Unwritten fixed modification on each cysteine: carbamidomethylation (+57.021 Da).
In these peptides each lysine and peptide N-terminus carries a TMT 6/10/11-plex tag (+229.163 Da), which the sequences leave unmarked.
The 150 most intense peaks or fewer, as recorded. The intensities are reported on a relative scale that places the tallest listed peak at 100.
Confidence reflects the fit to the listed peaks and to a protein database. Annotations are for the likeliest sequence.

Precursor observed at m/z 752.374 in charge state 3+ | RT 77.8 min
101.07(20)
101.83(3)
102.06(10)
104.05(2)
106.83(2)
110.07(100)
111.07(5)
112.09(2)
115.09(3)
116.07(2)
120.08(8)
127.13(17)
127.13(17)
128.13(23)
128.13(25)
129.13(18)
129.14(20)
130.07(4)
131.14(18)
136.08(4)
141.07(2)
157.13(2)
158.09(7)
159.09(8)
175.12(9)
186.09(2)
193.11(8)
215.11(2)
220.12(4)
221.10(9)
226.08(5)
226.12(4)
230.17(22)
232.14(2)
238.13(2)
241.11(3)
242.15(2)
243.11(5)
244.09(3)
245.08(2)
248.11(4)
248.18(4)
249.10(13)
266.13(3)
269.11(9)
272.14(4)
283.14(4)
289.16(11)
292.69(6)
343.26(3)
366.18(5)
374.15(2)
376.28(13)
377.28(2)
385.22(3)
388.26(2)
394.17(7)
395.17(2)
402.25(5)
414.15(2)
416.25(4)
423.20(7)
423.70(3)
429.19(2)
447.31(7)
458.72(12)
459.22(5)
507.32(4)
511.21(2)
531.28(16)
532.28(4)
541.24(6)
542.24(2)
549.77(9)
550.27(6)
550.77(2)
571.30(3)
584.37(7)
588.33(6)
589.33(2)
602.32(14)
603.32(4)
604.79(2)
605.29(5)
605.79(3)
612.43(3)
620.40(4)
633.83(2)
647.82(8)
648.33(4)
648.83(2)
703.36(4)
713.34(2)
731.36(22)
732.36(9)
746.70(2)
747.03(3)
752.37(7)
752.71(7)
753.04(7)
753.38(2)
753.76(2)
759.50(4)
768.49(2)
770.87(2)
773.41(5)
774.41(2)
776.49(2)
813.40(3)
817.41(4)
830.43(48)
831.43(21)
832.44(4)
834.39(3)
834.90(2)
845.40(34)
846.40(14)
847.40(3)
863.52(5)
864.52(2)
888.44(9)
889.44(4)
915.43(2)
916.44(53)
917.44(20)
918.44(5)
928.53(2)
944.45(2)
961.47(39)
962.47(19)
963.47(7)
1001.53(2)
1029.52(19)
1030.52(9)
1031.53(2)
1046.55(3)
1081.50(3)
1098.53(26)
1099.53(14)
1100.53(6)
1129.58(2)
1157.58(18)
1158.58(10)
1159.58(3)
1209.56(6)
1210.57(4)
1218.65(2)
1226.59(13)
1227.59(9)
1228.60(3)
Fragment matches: imm H 110.07 | b6 916.44 | y8 830.43 | y9 961.47 | b5 845.40 | y10 1098.53 | reporter 128.13 | reporter 128.13 | intact tag 230.17 | b4 731.36 | y8+i 831.43 | imm Q 101.07 | b6+i 917.44 | reporter 129.14 | b7 1029.52 | y9+i 962.47 | reporter 129.13 | reporter 131.14 | b8 1157.58 | reporter 127.13 | reporter 127.13 | b2 531.28 | b5+i 846.40 | b3 602.32 | y10+i 1099.53 | y11 1226.59 | y3 289.16 | b8+i 1158.58 | imm E 102.06 | b4+i 732.36 | b7+i 1030.52 | y1 175.12 | y10²⁺ 549.77 | int(HM) 269.11 | y11+i 1227.59 | a6 888.44 | b9²⁺ 647.82 | imm W 159.09 | y9+2i 963.47 | precursor³⁺ 752.37 | precursor³⁺+2i 753.04 | precursor³⁺+i 752.71 | y1-NH3 158.09 | y10²⁺+i 550.27 | y11-NH3 1209.56 | y5 588.33 | y10+2i 1100.53 | y7 773.41 | y4 402.25 | b6+2i 918.44 | imm H+i 111.07 | int(EN-H2O) 226.08 | int(GGQ) 243.11 | y8+2i 832.44 | y11-NH3+i 1210.57 | b1 416.25 | a5 817.41 | b3+i 603.32 | b2+i 532.28 | a6+i 889.44 | y3-NH3 272.14 | a4 703.36 | b9²⁺+i 648.33 | y11+2i 1228.60 | b5+2i 847.40 | b13²⁺ 834.39 | int(QH) 266.13 | precursor-NH3³⁺+i 747.03 | int(EN) 244.09 | b8+2i 1159.58 | y4-NH3 385.22 | y10-NH3 1081.50 | int(HM-CO) 241.11 | y5-NH3 571.30 | y8-NH3 813.40 | y10²⁺+2i 550.77 | y2-NH3 215.11 | a7 1001.53 | int(IQ) 242.15 | int(NA) 186.09 | imm R-NH3 112.09 | y7+i 774.41 | a1 388.26 | precursor³⁺+3i 753.38 | b13²⁺+i 834.90 | int(GGQW) 429.19 | int(MGGQ) 374.15 | b10²⁺ 713.34 | y2 232.14 | precursor-NH3³⁺ 746.70 | imm M 104.05 | b9²⁺+2i 648.83 | b7+2i 1031.53 | y9-NH3 944.45 | int(QH-CO) 238.13 | y5+i 589.33
Call: WDAENAIQHMGGQWLGGR
Assignment confidence: 99%
Alternatives: none
PTMs: only the fixed ones
Elemental formula: C96[13C]4H148N29[15N]O28S
Theoretical neutral mass: 2254.0905 Da
Intensity explained: 82%
Backbone bonds with an ion: 16 of 17
Protein match: Cytotoxic granule associated RNA binding protein TIA1 (tia1, A0A669BKH3)
Location: 148-165
Observed mass: 2254.100 Da
Stretches of unproven order: G12-Q13

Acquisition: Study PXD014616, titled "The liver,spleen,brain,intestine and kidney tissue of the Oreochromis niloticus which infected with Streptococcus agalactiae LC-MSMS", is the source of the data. The origin of the sample is Oreochromis niloticus niloticus. Conditions of this sample: fraction: 5. The proteins underwent trypsin digestion. Data were collected with HCD fragmentation on Q Exactive.